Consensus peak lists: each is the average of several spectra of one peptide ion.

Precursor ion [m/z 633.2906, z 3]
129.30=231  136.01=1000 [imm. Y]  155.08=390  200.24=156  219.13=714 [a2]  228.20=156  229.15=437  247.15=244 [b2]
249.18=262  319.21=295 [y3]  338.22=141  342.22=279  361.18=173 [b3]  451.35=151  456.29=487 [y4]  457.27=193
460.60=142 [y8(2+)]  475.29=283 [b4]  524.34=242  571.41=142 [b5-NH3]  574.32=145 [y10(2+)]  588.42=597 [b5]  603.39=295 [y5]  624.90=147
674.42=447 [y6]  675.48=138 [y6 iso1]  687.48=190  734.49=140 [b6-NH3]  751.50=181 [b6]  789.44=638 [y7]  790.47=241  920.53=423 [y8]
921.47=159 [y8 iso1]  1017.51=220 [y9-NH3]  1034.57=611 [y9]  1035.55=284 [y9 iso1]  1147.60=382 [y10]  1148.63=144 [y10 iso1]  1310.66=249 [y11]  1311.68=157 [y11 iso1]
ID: M(ox)VNNIYLNMDAFHGDK
Assignment confidence: 0.99
Not ruled out: none in contention
Mods: oxidation on M1
Formula: C82H124N22O26S2
Monoisotopic mass: 1896.8499 Da
Matched intensity: 73%
Bond coverage: 12 of 15
Residues whose order the peaks leave open: M1-V2, G14-K16

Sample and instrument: The sample was taken from Zea mays. Fragmented by HCD. Fragments were measured at unit resolution, so match them within 0.5 m/z.